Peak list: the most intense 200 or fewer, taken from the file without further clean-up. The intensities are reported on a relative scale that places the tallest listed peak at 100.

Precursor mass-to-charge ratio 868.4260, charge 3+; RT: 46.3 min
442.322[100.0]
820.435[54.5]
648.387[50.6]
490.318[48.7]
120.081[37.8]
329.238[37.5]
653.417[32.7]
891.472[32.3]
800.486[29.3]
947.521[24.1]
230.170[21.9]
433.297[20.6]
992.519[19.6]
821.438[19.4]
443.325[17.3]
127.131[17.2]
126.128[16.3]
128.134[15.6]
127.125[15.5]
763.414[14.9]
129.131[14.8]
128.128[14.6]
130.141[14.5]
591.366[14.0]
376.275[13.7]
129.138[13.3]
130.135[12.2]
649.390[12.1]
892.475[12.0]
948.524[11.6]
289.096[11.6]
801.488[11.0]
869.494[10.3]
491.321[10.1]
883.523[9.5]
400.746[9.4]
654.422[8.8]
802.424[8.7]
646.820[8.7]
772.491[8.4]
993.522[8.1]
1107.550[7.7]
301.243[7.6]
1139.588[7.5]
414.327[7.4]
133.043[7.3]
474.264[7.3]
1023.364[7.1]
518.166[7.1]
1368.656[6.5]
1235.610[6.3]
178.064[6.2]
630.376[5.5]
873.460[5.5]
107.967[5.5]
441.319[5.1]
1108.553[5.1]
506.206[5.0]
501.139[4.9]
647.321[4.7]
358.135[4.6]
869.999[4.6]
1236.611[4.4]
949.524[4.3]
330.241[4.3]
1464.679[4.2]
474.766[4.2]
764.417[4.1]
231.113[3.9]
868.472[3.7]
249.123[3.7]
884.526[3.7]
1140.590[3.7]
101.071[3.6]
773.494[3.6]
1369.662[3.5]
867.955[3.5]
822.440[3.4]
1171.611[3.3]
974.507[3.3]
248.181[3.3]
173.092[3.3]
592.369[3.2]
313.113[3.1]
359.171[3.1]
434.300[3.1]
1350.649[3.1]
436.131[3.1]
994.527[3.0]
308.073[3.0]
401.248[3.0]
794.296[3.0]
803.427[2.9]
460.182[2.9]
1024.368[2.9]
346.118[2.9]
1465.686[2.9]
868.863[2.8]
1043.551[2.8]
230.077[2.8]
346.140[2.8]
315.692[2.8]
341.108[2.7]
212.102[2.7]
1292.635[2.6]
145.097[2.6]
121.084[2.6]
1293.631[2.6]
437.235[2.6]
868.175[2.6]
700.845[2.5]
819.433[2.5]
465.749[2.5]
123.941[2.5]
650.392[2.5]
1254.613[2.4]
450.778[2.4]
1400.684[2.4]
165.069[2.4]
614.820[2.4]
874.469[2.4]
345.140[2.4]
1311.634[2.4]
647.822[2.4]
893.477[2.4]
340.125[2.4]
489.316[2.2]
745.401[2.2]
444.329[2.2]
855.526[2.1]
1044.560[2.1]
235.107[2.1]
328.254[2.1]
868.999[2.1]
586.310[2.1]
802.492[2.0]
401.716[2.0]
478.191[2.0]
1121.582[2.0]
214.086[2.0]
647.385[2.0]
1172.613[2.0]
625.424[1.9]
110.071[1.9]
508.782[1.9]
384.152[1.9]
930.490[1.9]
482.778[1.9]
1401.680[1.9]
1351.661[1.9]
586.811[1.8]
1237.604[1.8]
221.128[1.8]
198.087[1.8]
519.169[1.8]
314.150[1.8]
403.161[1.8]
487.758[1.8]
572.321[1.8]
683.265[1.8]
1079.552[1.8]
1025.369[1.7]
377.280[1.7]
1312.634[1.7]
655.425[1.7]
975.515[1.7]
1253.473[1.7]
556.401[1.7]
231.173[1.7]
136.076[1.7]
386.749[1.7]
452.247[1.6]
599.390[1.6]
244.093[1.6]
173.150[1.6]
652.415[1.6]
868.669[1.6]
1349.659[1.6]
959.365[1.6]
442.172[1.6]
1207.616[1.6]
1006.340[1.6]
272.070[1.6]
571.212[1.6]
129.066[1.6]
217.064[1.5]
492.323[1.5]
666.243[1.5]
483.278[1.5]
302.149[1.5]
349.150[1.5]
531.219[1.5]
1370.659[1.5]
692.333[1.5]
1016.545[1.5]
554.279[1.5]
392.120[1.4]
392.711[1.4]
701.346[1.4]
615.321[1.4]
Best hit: (+229.16)-VIPNFM(+15.99)C(+57.02)QGGDFTAGN(+0.98)GTGGK(+229.16)
Reliability: secure
Modifications: a TMT 6/10/11-plex tag on the N-terminus, oxidation on M6, carbamidomethylation on C7, deamidation on N16 and a TMT 6/10/11-plex tag on K21; Error: +0.0 ppm; Explained intensity: 83%; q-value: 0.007; Protein: Peptidyl-prolyl cis-trans isomerase (F5ANJ0); Protein positions: 56-76; Measured neutral mass: 2602.256 Da; Order taken from the database: P3-N4
Fragment ions: {"101.071": "Q immonium", "120.081": "F immonium", "121.084": "F immonium iso1", "126.128": "tag reporter", "127.125": "tag reporter", "127.131": "tag reporter", "128.128": "tag reporter", "128.134": "tag reporter", "129.066": "internal-AG", "129.131": "tag reporter", "129.138": "tag reporter", "130.135": "tag reporter", "130.141": "tag reporter", "133.043": "C(cam) immonium", "145.097": "internal-TA-CO", "173.092": "internal-TA", "212.102": "internal-PN", "221.128": "internal-FT-CO", "230.077": "internal-GGD", "230.170": "intact tag", "231.113": "internal-FT-H2O", "231.173": "intact tag iso1", "244.093": "internal-AGN(+0.98)", "249.123": "internal-FT", "289.096": "internal-C(+57.02)Q", "301.243": "a1", "308.073": "internal-M(+15.99)C(+57.02)", "315.692": "y5-H2O 2+", "329.238": "b1", "330.241": "b1 iso1", "345.140": "internal-TAGN(+0.98)", "346.118": "internal-C(+57.02)QG", "358.135": "internal-QGGD", "359.171": "internal-PNF", "376.275": "y1", "377.280": "y1 iso1", "401.716": "y7-H2O 2+", "414.327": "a2", "433.297": "y2", "434.300": "y2 iso1", "436.131": "internal-M(+15.99)C(+57.02)Q", "437.235": "y8-H2O 2+", "442.322": "b2", "443.325": "b2 iso1", "444.329": "b2 iso2", "487.758": "y9-H2O 2+", "490.318": "y3", "491.321": "y3 iso1", "492.323": "y3 iso2", "506.206": "internal-PNFM(+15.99)", "591.366": "y4", "592.369": "y4 iso1", "625.424": "a4", "630.376": "y5-H2O", "648.387": "y5", "649.390": "y5 iso1", "650.392": "y5 iso2", "653.417": "b4", "654.422": "b4 iso1", "655.425": "b4 iso2", "745.401": "y6-H2O", "763.414": "y6", "764.417": "y6 iso1", "772.491": "a5", "773.494": "a5 iso1", "794.296": "internal-PNFM(+15.99)C(+57.02)Q", "800.486": "b5", "801.488": "b5 iso1", "802.424": "y7-H2O", "802.492": "b5 iso2", "803.427": "y7-H2O iso1", "820.435": "y7", "821.438": "y7 iso1", "822.440": "y7 iso2", "873.460": "y8-H2O", "874.469": "y8-H2O iso1", "883.523": "b6-CH4SO", "884.526": "b6-CH4SO iso1", "891.472": "y8", "892.475": "y8 iso1", "893.477": "y8 iso2", "930.490": "b6-NH3", "947.521": "b6", "948.524": "b6 iso1", "949.524": "b6 iso2", "974.507": "y9-H2O", "975.515": "y9-H2O iso1", "992.519": "y9", "993.522": "y9 iso1", "994.527": "y9 iso2", "1043.551": "b7-CH4SO", "1044.560": "b7-CH4SO iso1", "1079.552": "a7", "1107.550": "b7", "1108.553": "b7 iso1", "1121.582": "y10-H2O", "1139.588": "y10", "1140.590": "y10 iso1", "1171.611": "b8-CH4SO", "1172.613": "b8-CH4SO iso1", "1207.616": "a8", "1235.610": "b8", "1236.611": "b8 iso1", "1237.604": "b8 iso2", "1254.613": "y11", "1292.635": "b9", "1293.631": "b9 iso1", "1311.634": "y12", "1312.634": "y12 iso1", "1349.659": "b10", "1350.649": "y13-H2O", "1351.661": "y13-H2O iso1", "1368.656": "y13", "1369.662": "y13 iso1", "1370.659": "y13 iso2", "1400.684": "b11-CH4SO", "1401.680": "b11-CH4SO iso1", "1464.679": "b11", "1465.686": "b11 iso1"}

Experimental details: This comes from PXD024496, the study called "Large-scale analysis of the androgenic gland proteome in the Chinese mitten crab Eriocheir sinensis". The specimen is from Eriocheir sinensis. Recorded for this sample: material: androgenic gland. Digestion enzyme: trypsin. Tandem mass spectra were obtained on Q Exactive HF by means of HCD fragmentation.